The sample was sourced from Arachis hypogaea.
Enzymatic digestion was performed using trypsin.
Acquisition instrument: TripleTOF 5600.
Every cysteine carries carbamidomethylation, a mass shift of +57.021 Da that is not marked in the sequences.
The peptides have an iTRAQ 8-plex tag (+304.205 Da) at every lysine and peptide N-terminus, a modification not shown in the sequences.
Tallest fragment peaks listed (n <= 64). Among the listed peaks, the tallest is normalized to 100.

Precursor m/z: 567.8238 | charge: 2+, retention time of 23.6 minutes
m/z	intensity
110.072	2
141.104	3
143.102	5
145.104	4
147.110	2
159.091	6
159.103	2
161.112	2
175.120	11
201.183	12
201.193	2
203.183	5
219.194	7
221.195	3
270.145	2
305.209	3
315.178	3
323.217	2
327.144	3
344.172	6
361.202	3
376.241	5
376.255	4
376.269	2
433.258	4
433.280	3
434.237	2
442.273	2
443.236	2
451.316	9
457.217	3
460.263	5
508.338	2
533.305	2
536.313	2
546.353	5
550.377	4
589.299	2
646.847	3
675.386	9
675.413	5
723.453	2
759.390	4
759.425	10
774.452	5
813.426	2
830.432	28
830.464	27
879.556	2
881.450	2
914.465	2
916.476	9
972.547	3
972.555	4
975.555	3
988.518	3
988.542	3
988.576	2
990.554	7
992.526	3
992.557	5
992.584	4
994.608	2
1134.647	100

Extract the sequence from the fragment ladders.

The precursor has m/z 567.8238 and charge 2+, which gives a neutral mass of 1133.633 Da.

Take water plus a proton (19.018) as the start and read the y series from the C-terminus:
y1 175.120: +156.102 = R
y2 361.202: +186.082 = W
y3 460.263: +99.061 = V
y4 589.299: +129.036 = E
How far from the last y ion to MH+? 545.34 = maybe L/I + Q, after taking off the terminal +304.21; order not shown

The b series is read from the N-terminus and starts from a proton (1.007):
b1 376.255: +375.248 = A with the terminal +304.21
b3 546.353: +170.098 = maybe A + V, or G + L/I; order not shown
b4 675.386: +129.033 = E
b5 774.452: +99.066 = V
Remainder from the last b ion to MH+ minus water: 342.18 = maybe R + W; order not shown

Together the steps give A{170.098}EVWR, with each open stretch written as its mass.

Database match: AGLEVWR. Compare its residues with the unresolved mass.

- GL: calculated 170.106, observed 170.098
Total: 1133.650 Da calculated, 1133.633 Da from the precursor.

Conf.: fairly high, 95%
Interpreted peaks: 175.12 y1, 361.20 y2, 460.26 y3, 589.30 y4, 759.43 y6, 376.26 b1, 546.35 b3, 675.39 b4, 774.45 b5, 344.17 y2-NH3, 443.24 y3-NH3, 1134.65 prec, 159.09 immonium W, 305.21 tag ion